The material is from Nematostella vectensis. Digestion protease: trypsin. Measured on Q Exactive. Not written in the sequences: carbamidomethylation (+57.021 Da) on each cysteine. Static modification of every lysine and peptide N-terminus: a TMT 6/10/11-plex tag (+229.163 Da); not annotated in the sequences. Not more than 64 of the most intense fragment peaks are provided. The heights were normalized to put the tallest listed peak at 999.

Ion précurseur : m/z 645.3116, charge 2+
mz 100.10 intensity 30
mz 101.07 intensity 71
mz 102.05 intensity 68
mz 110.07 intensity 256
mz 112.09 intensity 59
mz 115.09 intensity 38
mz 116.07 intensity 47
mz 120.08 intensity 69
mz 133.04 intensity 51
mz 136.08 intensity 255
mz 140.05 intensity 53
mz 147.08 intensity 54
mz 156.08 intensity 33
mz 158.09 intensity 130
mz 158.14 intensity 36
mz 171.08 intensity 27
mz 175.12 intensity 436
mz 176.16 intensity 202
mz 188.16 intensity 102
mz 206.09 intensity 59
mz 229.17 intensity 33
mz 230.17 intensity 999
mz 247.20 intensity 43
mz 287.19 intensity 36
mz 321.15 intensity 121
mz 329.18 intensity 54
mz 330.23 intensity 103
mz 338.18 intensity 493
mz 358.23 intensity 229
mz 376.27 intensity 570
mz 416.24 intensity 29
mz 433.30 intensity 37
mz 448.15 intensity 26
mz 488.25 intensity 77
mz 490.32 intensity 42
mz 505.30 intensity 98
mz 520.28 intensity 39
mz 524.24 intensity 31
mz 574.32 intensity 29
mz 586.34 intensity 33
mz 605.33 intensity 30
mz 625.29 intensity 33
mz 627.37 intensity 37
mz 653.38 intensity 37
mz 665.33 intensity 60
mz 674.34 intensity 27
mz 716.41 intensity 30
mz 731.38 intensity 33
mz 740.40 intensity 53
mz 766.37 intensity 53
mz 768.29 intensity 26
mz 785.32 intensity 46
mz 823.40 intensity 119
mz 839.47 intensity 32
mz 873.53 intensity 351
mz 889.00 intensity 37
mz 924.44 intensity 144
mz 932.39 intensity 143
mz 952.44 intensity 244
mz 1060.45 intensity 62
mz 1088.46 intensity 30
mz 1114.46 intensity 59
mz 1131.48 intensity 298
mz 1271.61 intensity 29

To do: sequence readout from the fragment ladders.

The precursor ion at m/z 645.3116 carries charge 2+, so its neutral mass is 1288.609 Da.

For the y series, read from the C-terminus and start from water plus a proton (19.018):
y1 175.12: +156.10 = R
y2 338.18: +163.06 = Y
y? 524.24: +186.06 = a mass that would fit W, or A + D, or E + G
y? 625.29: +101.05 = T
y? 785.32: +160.03 = C(+57.02)
y? 932.39: +147.07 = F
From: last y ion; to: whole peptide (MH+); difference: 357.23 = Q with the terminal +229.16

b series, read from the N-terminus, starting from a proton (1.007):
b1 358.23: +357.22 = Q with the terminal +229.16
b2 505.30: +147.07 = F
b3 665.33: +160.03 = C(+57.02)
b4 766.37: +101.04 = T
b5 823.40: +57.03 = G
b6 952.44: +129.04 = E
From: last b ion; to: whole peptide (MH+ - H2O); difference: 319.17 = a mass that would fit R + Y

QFCTGEYR is the matched peptide, and its calculated mass is 1288.607 Da.

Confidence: 99%
Interpreted peaks:
101.07,imm(Q)
102.05,imm(E)
112.09,imm(R-NH3)
120.08,imm(F)
133.04,imm(C(cam))
136.08,imm(Y)
158.09,y1-NH3
175.12,y1
230.17,whole tag
321.15,y2-NH3
330.23,a1
338.18,y2
358.23,b1
448.15,int. CTGE
505.30,b2
524.24,y4
625.29,y5
665.33,b3
766.37,b4
768.29,y6-NH3
785.32,y6
823.40,b5
924.44,a6
932.39,y7
952.44,b6